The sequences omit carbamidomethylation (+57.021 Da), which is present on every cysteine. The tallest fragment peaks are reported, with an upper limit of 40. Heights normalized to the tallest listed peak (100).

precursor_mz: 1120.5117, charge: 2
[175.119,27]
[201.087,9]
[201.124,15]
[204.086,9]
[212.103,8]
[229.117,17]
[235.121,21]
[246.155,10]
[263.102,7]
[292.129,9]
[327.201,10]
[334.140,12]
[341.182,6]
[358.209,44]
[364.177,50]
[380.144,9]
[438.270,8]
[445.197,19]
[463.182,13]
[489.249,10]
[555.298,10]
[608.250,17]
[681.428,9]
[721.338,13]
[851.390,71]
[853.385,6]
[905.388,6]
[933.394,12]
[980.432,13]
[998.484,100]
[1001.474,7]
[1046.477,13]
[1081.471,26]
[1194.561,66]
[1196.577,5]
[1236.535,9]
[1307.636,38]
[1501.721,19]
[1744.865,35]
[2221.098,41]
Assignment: GFSFANDGHILTEPSYEEAR (90%)
Intensity explained: 38%; Protein: Choline/ethanolamine kinase (A0A5K4F018); Stretches of unproven order: G1-S3, F4-D7, G8-H9, P14-E18
Assigned peaks: 851.390 [y7+]; 1194.561 [y10+]; 1307.636 [y11+]; 175.119 [y1+]; 1081.471 [y9+]; 1501.721 [y13+]; 980.432 [y8+]; 1046.477 [b10+]; 933.394 [b9+]; 246.155 [y2+]; 292.129 [b3+]; 380.144 [SYE internal]; 905.388 [a9+]

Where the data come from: The sample was prepared from Schistosoma mansoni. Experimental condition: material: male head; time: adult, 45 days after mouse infection; sex: male. Proteins were cut into peptides with trypsin.